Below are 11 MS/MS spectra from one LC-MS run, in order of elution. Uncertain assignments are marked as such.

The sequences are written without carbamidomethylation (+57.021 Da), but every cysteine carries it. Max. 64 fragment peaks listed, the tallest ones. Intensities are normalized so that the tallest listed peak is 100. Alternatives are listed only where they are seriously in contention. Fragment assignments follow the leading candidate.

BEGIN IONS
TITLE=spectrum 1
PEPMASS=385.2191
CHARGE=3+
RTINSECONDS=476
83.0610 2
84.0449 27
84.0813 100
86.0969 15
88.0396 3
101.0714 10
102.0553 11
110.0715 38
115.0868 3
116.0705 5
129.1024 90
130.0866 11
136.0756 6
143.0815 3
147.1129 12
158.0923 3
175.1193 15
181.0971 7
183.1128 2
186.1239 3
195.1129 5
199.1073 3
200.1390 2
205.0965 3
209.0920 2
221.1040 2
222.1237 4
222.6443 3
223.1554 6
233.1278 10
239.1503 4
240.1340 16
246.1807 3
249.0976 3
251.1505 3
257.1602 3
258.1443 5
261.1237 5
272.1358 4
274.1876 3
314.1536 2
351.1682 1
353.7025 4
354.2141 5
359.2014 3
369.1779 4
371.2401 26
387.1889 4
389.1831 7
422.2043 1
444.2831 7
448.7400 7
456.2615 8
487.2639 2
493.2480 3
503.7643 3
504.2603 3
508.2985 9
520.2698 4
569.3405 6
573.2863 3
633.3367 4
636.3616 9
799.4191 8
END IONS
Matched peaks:
| m/z | ion |
|---|---|
| 175.1193 | y1 |
| 274.1876 | y2 |
| 371.2401 | y3 |
| 186.1239 | y3^2 |
| 508.2985 | y4 |
| 636.3616 | y5 |
| 799.4191 | y6 |
| 448.7400 | y7^2 |
| 257.1602 | b2 |
| 354.2141 | b3 |
| 158.0923 | y1-17 |
| 504.2603 | y8-17^2 |
| 239.1503 | b2-18 |
| 240.1340 | b2-17 |
| 389.1831 | int QPY |
| 84.0449 | immonium Q-17 |
| 84.0813 | immonium K-17 |
| 101.0714 | immonium Q |
| 110.0715 | immonium H |
| 136.0756 | immonium Y |
Interpretation: KQPYQHPVR isolated at M+1
Match confidence: very likely

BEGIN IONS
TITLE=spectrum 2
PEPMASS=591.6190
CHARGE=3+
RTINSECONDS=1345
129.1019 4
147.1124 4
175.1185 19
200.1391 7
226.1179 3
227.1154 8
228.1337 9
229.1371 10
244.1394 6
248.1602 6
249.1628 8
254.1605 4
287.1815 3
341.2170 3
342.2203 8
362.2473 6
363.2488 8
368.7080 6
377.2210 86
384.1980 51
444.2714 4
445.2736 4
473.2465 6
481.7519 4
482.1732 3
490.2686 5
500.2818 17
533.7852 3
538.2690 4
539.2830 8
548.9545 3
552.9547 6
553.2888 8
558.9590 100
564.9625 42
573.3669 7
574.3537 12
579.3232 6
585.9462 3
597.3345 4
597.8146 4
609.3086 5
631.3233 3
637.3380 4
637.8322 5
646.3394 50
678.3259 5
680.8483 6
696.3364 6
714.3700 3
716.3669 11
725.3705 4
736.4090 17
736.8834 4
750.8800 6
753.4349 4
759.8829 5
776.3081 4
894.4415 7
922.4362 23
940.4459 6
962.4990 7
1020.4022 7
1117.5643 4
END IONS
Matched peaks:
| m/z | ion |
|---|---|
| 175.1185 | y1 |
| 500.2818 | y4 |
| 753.4349 | y6 |
| 377.2210 | y6^2 |
| 490.2686 | y8^2 |
| 533.7852 | y9^2 |
| 597.8146 | y11^2 |
| 646.3394 | y12^2 |
| 244.1394 | b2 |
| 482.1732 | b4 |
| 736.4090 | y6-17 |
| 368.7080 | y6-17^2 |
| 962.4990 | y8-17 |
| 481.7519 | y8-17^2 |
| 637.3380 | y12-18^2 |
| 637.8322 | y12-17^2 |
| 680.8483 | y13-98^2 |
| 716.3669 | y14-98^2 |
| 227.1154 | b2-17 |
| 384.1980 | b4-98 |
| 538.2690 | b6-98 |
| 609.3086 | b7-98 |
| 696.3364 | b8-98 |
| 776.3081 | b8-18 |
| 922.4362 | b10-98 |
| 750.8800 | b15-98^2 |
| 287.1815 | a3 |
| 558.9590 | prec-98^3 |
| 585.9462 | prec-17^3 |
| 226.1179 | int PGA |
| 254.1605 | int PR |
| 579.3232 | int PRPVE |
Interpretation: SRAS(+79.97)PGASPEPRPVER
Match confidence: near certain

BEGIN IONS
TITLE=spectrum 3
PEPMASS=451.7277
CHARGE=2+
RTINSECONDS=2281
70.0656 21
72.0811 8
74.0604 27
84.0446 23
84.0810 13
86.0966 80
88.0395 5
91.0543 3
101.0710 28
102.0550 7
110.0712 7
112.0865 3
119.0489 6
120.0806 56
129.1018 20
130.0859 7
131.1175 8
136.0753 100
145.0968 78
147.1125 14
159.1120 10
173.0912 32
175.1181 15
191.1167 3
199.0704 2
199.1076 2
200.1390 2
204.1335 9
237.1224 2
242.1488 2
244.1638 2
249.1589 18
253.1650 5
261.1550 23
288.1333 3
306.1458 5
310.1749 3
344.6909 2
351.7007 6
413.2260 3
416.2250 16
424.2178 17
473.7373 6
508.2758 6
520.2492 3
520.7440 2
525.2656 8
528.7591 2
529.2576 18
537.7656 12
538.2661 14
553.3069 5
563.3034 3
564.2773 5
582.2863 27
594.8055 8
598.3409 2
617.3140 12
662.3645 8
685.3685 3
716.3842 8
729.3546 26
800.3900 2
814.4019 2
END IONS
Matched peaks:
| m/z | ion |
|---|---|
| 147.1125 | y1 |
| 204.1335 | y2 |
| 261.1550 | y3 |
| 424.2178 | y4 |
| 525.2656 | y5 |
| 582.2863 | y6 |
| 729.3546 | y7 |
| 800.3900 | y8 |
| 173.0912 | b2 |
| 129.1018 | y1-18 |
| 130.0859 | y1-17 |
| 564.2773 | y6-18 |
| 74.0604 | a1 |
| 145.0968 | a2 |
| 288.1333 | int FGT-18 |
| 306.1458 | int FGT |
| 84.0810 | immonium K-17 |
| 120.0806 | immonium F |
| 136.0753 | immonium Y |
Interpretation: TAFGTYGGK isolated at M+1
Match confidence: near certain

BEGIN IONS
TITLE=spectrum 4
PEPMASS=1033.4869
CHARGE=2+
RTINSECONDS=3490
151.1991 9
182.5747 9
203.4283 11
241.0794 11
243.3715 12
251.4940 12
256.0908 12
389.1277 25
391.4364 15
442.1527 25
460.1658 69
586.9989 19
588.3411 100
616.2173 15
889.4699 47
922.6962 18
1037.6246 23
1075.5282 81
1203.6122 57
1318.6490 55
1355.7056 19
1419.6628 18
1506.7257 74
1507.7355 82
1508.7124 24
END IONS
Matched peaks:
| m/z | ion |
|---|---|
| 588.3411 | y5 |
| 889.4699 | y8 |
| 1075.5282 | y10 |
| 1203.6122 | y11 |
| 1318.6490 | y12 |
| 1506.7257 | y14 |
| 389.1277 | b4 |
| 460.1658 | b5 |
| 256.0908 | b3-18 |
| 442.1527 | b5-18 |
| 1507.7355 | y14 M+1 |
Interpretation: DSADAVSTDKGESVDAQELK isolated at M+1
Match confidence: very likely

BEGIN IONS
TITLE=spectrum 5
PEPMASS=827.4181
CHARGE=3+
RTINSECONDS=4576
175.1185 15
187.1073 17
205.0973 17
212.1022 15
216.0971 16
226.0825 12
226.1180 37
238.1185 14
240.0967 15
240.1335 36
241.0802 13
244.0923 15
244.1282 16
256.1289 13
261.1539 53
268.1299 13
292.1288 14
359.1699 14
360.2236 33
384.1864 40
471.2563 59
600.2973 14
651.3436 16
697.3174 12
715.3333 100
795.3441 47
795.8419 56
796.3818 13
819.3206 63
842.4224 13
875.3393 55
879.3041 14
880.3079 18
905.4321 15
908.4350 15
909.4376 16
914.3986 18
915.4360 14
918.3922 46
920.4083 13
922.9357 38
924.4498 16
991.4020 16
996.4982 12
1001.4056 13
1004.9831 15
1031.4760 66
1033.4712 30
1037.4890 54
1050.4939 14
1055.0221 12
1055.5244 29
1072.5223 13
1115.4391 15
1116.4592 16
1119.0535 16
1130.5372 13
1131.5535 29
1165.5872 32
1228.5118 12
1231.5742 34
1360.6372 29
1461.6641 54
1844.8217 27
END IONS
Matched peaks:
| m/z | ion |
|---|---|
| 261.1539 | y2 |
| 360.2236 | y3 |
| 651.3436 | y5 |
| 908.4350 | y7 |
| 1037.4890 | y8 |
| 1165.5872 | y9 |
| 1004.9831 | y16^2 |
| 244.0923 | b2 |
| 471.2563 | b4 |
| 600.2973 | b5 |
| 842.4224 | b7 |
| 1072.5223 | b9 |
| 244.1282 | y2-17 |
| 226.0825 | b2-18 |
| 216.0971 | a2 |
| 909.4376 | y7 M+1 |
Interpretation: NEKVELEETLEKEQEYQVNK isolated at M+1
Match confidence: near certain

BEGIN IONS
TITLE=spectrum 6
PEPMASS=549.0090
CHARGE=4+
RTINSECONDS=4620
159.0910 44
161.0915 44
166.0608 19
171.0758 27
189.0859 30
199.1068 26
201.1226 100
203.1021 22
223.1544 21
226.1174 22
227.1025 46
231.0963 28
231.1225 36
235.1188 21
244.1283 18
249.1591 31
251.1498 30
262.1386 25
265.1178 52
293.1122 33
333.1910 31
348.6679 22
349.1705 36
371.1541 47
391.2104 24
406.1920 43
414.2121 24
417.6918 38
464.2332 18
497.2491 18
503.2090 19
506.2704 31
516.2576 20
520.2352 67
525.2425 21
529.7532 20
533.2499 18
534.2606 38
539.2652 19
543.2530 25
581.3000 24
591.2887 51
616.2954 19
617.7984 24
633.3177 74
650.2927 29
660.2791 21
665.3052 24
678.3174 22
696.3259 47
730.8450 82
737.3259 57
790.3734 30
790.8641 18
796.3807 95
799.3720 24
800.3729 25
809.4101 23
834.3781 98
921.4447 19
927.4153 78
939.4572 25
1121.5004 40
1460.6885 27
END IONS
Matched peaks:
| m/z | ion |
|---|---|
| 262.1386 | y2 |
| 349.1705 | y3 |
| 406.1920 | y4 |
| 520.2352 | y5 |
| 633.3177 | y6 |
| 796.3807 | y7 |
| 927.4153 | y8 |
| 1121.5004 | y10 |
| 617.7984 | y11^2 |
| 1460.6885 | y13 |
| 730.8450 | y13^2 |
| 799.3720 | y14^2 |
| 533.2499 | y14^3 |
| 189.0859 | b2 |
| 244.1283 | y2-18 |
| 503.2090 | y5-17 |
| 616.2954 | y6-17 |
| 790.3734 | y14-18^2 |
| 790.8641 | y14-17^2 |
| 171.0758 | b2-18 |
| 161.0915 | a2 |
| 414.2121 | int YIH |
| 543.2530 | int EYIH |
| 665.3052 | int PEIGHM |
Interpretation: STEYIHPEIGHMYLNGSDK isolated at M+2
Match confidence: near certain

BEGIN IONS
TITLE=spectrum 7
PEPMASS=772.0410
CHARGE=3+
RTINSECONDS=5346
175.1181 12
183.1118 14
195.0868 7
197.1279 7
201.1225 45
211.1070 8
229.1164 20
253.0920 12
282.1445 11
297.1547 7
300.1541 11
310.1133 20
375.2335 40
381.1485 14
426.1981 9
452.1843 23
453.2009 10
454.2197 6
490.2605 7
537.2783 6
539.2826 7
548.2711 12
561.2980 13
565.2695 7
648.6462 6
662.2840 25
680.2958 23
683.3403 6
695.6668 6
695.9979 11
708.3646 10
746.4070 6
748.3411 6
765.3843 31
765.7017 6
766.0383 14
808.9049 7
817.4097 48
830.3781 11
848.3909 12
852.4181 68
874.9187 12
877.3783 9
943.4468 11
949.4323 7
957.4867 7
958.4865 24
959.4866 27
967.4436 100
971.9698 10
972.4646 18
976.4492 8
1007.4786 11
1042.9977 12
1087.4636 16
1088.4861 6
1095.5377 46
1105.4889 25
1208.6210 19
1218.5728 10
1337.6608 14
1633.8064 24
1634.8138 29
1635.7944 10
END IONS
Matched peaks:
| m/z | ion |
|---|---|
| 175.1181 | y1 |
| 375.2335 | y3 |
| 490.2605 | y4 |
| 561.2980 | y5 |
| 708.3646 | y6 |
| 765.3843 | y7 |
| 852.4181 | y8 |
| 967.4436 | y9 |
| 1095.5377 | y10 |
| 548.2711 | y10^2 |
| 1208.6210 | y11 |
| 1337.6608 | y12 |
| 1633.8064 | y15 |
| 817.4097 | y15^2 |
| 874.9187 | y16^2 |
| 943.4468 | y17^2 |
| 971.9698 | y18^2 |
| 1007.4786 | y19^2 |
| 1042.9977 | y20^2 |
| 695.6668 | y20^3 |
| 229.1164 | b2 |
| 300.1541 | b3 |
| 565.2695 | b6 |
| 680.2958 | b7 |
| 848.3909 | b9 |
| 976.4492 | b10 |
| 1105.4889 | b11 |
| 1218.5728 | b12 |
| 949.4323 | y9-18 |
| 211.1070 | b2-18 |
| 282.1445 | b3-18 |
| 662.2840 | b7-18 |
| 830.3781 | b9-18 |
| 201.1225 | a2 |
| 537.2783 | a6 |
| 765.7017 | prec-18^3 |
| 195.0868 | int GH |
| 253.0920 | int HD |
| 297.1547 | int PAQ |
| 310.1133 | int GHD |
| 381.1485 | int AGHD |
| 426.1981 | int PAQE |
| 539.2826 | int PAQEL |
| 695.9979 | y20^3 M+1 |
| 766.0383 | prec-18^3 M+1 |
| 972.4646 | y18^2 M+1 |
| 1634.8138 | y15 M+1 |
Interpretation: EVAAGHDPAQELKDSGFADLSR isolated at M+1
Match confidence: near certain

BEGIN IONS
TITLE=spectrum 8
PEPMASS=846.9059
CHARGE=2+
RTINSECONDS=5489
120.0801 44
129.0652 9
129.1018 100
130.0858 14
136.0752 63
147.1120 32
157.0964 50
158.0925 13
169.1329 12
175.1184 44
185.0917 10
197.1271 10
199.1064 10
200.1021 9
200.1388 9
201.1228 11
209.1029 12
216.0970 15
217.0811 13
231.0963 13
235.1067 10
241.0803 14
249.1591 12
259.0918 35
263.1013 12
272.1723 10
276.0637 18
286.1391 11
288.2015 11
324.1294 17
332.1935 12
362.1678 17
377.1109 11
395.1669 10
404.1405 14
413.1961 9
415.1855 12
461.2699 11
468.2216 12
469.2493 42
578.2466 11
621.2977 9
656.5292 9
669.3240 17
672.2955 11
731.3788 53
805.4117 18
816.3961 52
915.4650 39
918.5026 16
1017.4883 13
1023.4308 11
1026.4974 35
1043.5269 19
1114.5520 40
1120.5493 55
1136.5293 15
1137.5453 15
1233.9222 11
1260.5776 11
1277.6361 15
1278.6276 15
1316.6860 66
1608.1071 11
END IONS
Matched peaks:
| m/z | ion |
|---|---|
| 147.1120 | y1 |
| 332.1935 | y3 |
| 469.2493 | y4 |
| 669.3240 | y6 |
| 816.3961 | y7 |
| 915.4650 | y8 |
| 1043.5269 | y9 |
| 1114.5520 | y10 |
| 1277.6361 | y11 |
| 157.0964 | b2 |
| 286.1391 | b3 |
| 415.1855 | b4 |
| 578.2466 | b5 |
| 130.0858 | y1-17 |
| 1026.4974 | y9-17 |
| 1260.5776 | y11-17 |
| 672.2955 | b12-17^2 |
| 129.1018 | a2 |
| 200.1021 | int AQ |
| 209.1029 | int HA |
| 231.0963 | int EE-28 |
| 235.1067 | int YA |
| 241.0803 | int EE-18 |
| 259.0918 | int EE |
| 120.0801 | immonium F |
| 136.0752 | immonium Y |
Interpretation: GVEEYAQVFAEHANK isolated at M+1
Match confidence: near certain

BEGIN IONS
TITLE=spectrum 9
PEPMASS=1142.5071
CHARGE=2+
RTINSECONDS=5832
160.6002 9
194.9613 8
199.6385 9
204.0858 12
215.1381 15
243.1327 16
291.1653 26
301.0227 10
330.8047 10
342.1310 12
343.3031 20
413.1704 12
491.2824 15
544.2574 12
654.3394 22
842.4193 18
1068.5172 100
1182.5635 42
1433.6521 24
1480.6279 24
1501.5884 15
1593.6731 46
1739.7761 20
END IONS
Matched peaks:
| m/z | ion |
|---|---|
| 291.1653 | y3 |
| 491.2824 | y5 |
| 654.3394 | y6 |
| 842.4193 | y8 |
| 1068.5172 | y10 |
| 1182.5635 | y11 |
| 1739.7761 | y15 |
| 243.1327 | b2 |
| 544.2574 | b5 |
| 215.1381 | a2 |
Interpretation: LEETAFCSYNPESTYSLSGK isolated at M+1
Match confidence: toss-up
Close rivals: LEETAFCSYN(+0.98)PESTYSLSGK [long shot]
A deamidated peptide is hard to tell from a heavier isotope of the unmodified one.

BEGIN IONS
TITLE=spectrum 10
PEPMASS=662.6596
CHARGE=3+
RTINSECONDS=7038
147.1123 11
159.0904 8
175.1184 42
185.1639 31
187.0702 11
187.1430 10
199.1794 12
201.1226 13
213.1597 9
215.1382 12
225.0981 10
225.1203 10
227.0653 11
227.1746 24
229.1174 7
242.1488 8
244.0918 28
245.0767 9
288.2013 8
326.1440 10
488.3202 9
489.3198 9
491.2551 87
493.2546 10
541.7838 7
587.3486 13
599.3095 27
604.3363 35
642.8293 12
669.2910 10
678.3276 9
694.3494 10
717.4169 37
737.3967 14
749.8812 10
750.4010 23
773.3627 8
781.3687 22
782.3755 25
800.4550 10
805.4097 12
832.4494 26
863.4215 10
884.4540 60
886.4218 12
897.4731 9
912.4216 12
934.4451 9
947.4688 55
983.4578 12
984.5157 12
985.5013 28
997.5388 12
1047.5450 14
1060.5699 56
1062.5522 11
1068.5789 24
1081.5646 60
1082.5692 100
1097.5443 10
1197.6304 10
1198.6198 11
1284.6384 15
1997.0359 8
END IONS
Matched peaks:
| m/z | ion |
|---|---|
| 175.1184 | y1 |
| 491.2551 | y4 |
| 604.3363 | y5 |
| 717.4169 | y6 |
| 832.4494 | y7 |
| 947.4688 | y8 |
| 1060.5699 | y9 |
| 1197.6304 | y10 |
| 599.3095 | y10^2 |
| 1284.6384 | y11 |
| 642.8293 | y11^2 |
| 244.0918 | b3 |
| 805.4097 | y14-17^2 |
| 782.3755 | b15-18^2 |
| 326.1440 | int TSH |
Interpretation: GGEDQLTSHLDDLLSQTR isolated at M+1
Match confidence: near certain

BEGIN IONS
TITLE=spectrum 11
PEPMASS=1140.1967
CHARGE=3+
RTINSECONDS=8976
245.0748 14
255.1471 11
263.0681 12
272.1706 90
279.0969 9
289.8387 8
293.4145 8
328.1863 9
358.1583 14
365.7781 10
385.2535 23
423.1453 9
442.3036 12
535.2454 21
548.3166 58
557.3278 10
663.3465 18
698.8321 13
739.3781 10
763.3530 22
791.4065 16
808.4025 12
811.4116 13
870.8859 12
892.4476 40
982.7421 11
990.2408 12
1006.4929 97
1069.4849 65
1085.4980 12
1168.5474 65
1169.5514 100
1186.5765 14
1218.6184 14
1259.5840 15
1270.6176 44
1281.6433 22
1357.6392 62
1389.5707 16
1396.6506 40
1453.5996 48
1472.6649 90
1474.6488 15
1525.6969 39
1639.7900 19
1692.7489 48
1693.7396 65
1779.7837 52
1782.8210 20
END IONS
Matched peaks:
| m/z | ion |
|---|---|
| 272.1706 | y2 |
| 385.2535 | y3 |
| 548.3166 | y4 |
| 663.3465 | y5 |
| 791.4065 | y6 |
| 892.4476 | y7 |
| 1006.4929 | y8 |
| 1169.5514 | y9 |
| 1270.6176 | y10 |
| 1357.6392 | y11 |
| 1472.6649 | y12 |
| 1692.7489 | y14 |
| 1779.7837 | y15 |
| 442.3036 | b4 |
| 557.3278 | b5 |
| 1069.4849 | b9 |
| 535.2454 | b9^2 |
| 1168.5474 | b10 |
| 1281.6433 | b11 |
| 1396.6506 | b12 |
| 698.8321 | b12^2 |
| 1525.6969 | b13 |
| 763.3530 | b13^2 |
| 1782.8210 | b16 |
| 255.1471 | y2-17 |
| 245.0748 | int DE |
| 263.0681 | int DM(+15.99) |
| 279.0969 | int YD |
| 328.1863 | int DVL |
| 358.1583 | int LDE |
| 1693.7396 | y14 M+1 |
Interpretation: KSLIDM(+15.99)YSDVLDELSGYDSTYNTQDYLPR isolated at M+1
Match confidence: near certain

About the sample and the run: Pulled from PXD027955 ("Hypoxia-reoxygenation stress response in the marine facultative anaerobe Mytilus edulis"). The sample comes from Mytilus edulis. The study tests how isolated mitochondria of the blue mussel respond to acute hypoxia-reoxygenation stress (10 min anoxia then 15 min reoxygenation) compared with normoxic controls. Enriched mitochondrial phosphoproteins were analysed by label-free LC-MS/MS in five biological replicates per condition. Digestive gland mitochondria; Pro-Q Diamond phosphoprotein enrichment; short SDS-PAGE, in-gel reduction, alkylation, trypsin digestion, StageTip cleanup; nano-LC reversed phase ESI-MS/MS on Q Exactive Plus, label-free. The sample: material: digestive gland mitochondria; extract: phosphoprotein enrichment; treatment: normoxic control. The digestion used trypsin.